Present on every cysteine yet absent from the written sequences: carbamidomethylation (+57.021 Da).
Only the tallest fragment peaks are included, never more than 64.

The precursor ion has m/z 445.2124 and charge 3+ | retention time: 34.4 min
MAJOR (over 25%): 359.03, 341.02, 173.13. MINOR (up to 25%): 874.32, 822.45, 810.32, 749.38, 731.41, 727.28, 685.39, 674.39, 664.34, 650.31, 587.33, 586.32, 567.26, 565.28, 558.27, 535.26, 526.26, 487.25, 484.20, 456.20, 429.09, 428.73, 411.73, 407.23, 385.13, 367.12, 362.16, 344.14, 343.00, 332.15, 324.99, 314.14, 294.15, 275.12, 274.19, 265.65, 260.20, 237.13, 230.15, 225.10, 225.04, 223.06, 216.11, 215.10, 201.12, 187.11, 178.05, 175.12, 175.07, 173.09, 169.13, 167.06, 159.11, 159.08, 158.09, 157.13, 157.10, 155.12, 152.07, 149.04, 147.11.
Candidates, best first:
1. TVCSHVENM[+15.9949]IK - 99%
Modifications: oxidation on M9
Monoisotopic mass: 1332.6166 Da
Share of listed intensity explained: 21%
Backbone bonds with an ion: 7 of 10
Taxon: Bombyx mori
Measured neutral mass: 1332.615 Da
Order not fixed by the main ion series: T1-V2, S4-H5, E7-N8
Labelled peaks: 147.11 (y1+) | 173.13 (a2+) | 201.12 (b2+) | 260.20 (y2+) | 407.23 (y3+) | 487.25 (y8++) | 535.26 (y9-CH4SO++) | 567.26 (y9++) | 586.32 (y5-CH4SO+) | 650.31 (y5+) | 685.39 (y6-CH4SO+) | 749.38 (y6+) | 822.45 (y7-CH4SO+)

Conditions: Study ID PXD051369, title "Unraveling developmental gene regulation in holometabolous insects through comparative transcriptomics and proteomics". The specimen is from Bombyx mori. Recorded for this sample: material: whole animal; time: egg, freshly laid (white); stage: egg. Proteolysis: trypsin. Fragmentation was carried out by HCD, with Orbitrap Exploris 480 as the instrument.